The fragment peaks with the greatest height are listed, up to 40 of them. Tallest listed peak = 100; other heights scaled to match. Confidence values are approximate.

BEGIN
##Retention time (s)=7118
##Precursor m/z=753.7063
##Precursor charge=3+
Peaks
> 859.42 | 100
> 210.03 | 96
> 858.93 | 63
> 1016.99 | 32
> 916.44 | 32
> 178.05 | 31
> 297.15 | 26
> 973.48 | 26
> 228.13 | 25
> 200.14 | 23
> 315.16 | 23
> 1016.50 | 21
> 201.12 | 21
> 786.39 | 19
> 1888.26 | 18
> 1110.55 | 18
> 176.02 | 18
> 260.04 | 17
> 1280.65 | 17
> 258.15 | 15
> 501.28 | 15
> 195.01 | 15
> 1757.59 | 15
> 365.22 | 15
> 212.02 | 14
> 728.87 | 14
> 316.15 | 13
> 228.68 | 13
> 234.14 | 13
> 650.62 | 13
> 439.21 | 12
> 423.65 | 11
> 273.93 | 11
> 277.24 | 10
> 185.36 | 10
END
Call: GGISIDPYTNYGRPNSKYEK
Estimated confidence: fairly high
Lower-ranked matches: none
Elemental formula: C100H151N27O33
Calculated mass: 2258.0968 Da
Protein: NADPH-dependent 7-cyano-7-deazaguanine reductase (queF, Q99VP5)
Observed mass: 2258.097 Da
Residues the ladder does not order: G1-I3, P7-Y8, T9-K17, Y18-K20
Annotated peaks:
y3: 439.21
y12++: 728.87
y14++: 858.93
y15++: 916.44
y17++: 1016.50
b3: 228.13
b4: 315.16
y2-H2O: 258.15
b4-H2O: 297.15
a3: 200.14
int(SID): 316.15
y14++ isotope: 859.42
y17++ isotope: 1016.99

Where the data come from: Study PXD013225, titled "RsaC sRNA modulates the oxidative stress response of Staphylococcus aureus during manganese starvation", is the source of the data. Source organism: Staphylococcus aureus. The sample: material: cytoplasmic proteins; method: label-free nanoLC-MS/MS. The protein sample was treated with trypsin for digestion.